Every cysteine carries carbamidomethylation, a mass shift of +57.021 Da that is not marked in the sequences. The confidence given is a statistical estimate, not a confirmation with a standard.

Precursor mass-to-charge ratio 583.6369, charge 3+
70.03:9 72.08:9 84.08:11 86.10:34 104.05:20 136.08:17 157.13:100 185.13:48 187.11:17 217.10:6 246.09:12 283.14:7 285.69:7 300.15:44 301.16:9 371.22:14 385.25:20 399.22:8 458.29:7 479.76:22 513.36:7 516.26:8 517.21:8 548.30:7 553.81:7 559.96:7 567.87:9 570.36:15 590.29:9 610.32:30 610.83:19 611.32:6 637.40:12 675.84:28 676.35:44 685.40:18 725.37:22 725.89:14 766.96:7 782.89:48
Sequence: ALDVM(ox)NFASVN(deam)GKPIR - 75%; or none of these - 25%
What each peak is: 385.25 -> y3 | 570.36 -> y5 | 285.69 -> y5++ | 685.40 -> y6 | 675.84 -> y12++ | 725.37 -> y13++ | 782.89 -> y14++ | 559.96 -> y15+++ | 185.13 -> b2 | 300.15 -> b3 | 399.22 -> b4 | 157.13 -> a2 | 371.22 -> a4 | 187.11 -> internal SV | 72.08 -> imm(V) | 84.08 -> imm(K-NH3) | 86.10 -> imm(L/I) | 104.05 -> imm(M)

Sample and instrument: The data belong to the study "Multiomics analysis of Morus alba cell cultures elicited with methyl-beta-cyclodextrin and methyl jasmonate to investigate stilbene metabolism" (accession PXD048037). Organism(s): Morus alba. Experimental condition: material: suspension culture cells; extract: total protein, phenol extraction, tryptic digest. The digestion used trypsin. Acquisition details: instrument 6550 iFunnel Q-TOF LC/MS, fragmentation CID.